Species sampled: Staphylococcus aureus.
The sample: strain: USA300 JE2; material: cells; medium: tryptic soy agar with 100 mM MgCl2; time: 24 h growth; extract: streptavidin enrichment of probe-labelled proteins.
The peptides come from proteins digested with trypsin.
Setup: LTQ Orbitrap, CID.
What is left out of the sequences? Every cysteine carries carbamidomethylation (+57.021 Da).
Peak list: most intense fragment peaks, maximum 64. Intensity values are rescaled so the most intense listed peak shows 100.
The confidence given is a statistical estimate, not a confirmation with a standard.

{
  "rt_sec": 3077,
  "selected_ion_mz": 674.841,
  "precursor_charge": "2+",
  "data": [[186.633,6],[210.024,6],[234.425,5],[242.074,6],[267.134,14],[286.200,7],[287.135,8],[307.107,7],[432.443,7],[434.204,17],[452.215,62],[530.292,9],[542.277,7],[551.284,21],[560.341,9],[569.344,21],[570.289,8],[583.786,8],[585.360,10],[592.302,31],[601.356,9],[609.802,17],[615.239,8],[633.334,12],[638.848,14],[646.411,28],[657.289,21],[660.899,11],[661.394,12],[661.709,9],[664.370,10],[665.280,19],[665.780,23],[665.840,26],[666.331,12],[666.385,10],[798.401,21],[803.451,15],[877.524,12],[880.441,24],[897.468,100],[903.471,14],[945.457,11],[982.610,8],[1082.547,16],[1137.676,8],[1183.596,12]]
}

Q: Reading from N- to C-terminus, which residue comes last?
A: Phenylalanine (F)

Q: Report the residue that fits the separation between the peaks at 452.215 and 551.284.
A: The residue matching the gap of 99.069 is valine (V), residue mass 99.068.

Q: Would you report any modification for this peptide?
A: No reportable modification.

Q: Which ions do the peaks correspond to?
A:
* 267.134 = y2 +TF
* 452.215 = y4 +NA
* 551.284 = y5 +V
* 664.370 = y6 +L
* 570.289 = b5
* 798.401 = b7 +DL
* 897.468 = b8 +V
* 1082.547 = b10 +NA
* 1183.596 = b11 +T
* 434.204 = y4-H2O
* 880.441 = b8-NH3
* 665.840 = prec-H2O^2+
* 666.331 = prec-NH3^2+
* 287.135 = int NAT

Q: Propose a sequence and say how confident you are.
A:
- INDINDLVNATF (0.99)

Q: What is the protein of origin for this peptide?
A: HTH-type transcriptional regulator SarR (sarR, Q7A2M3), residues 4 to 15.